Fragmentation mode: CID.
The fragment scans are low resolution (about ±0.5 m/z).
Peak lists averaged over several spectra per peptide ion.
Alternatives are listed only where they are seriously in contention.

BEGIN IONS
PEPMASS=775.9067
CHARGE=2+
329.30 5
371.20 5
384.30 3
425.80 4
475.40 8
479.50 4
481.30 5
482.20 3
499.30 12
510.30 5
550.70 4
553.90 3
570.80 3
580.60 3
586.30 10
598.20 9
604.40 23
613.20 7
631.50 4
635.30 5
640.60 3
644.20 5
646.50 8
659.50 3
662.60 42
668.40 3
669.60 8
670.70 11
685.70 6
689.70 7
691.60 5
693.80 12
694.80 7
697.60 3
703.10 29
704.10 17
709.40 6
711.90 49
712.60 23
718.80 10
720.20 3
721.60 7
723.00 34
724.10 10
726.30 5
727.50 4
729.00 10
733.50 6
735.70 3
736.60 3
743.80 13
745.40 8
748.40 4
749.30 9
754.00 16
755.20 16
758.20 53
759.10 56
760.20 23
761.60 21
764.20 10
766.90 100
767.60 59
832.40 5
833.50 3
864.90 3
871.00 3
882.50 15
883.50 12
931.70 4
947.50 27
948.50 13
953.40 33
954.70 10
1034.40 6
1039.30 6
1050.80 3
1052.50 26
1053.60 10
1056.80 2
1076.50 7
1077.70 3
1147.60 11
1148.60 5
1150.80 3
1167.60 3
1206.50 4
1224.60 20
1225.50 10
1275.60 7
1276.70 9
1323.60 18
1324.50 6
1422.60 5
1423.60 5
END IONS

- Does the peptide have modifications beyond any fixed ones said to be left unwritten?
  The answer is no.

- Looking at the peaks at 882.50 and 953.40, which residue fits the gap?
  That is a gap of 70.90, so it matches alanine (A) (residue mass 71.04).

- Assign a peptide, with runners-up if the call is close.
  {"KVVGDVAYDEAKEK": "confident"}

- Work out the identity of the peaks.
  384.30 is b4 | 475.40 is y4 | 481.30 is b5-H2O | 499.30 is b5 | 586.30 is y5-H2O | 604.40 is y5 | 662.60 is y12²⁺ | 703.10 is b13²⁺ or y13-H2O²⁺ | 711.90 is y13²⁺ | 766.90 is parent-H2O²⁺ | 832.40 is b8 | 833.50 is b8 M+1 | 882.50 is y7 | 947.50 is b9 | 948.50 is b9 M+1 | 953.40 is y8 | 1052.50 is y9 | 1053.60 is y9 M+1 | 1076.50 is b10 | 1077.70 is b10 M+1 | 1147.60 is b11 | 1148.60 is b11 M+1 | 1167.60 is y10 | 1206.50 is y11-H2O | 1224.60 is y11 | 1225.50 is y11 M+1 | 1275.60 is b12 | 1323.60 is y12 | 1324.50 is y12 M+1

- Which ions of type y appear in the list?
  y4, y5, y7, y8, y9, y10, y11, y12 and y13.

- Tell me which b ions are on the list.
  b4, b5, b8, b9, b10, b11 and b12.

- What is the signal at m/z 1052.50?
  The annotation at m/z 1052.50 is y9, which stands for the last 9 residues (VAYDEAKEK), charge 1+.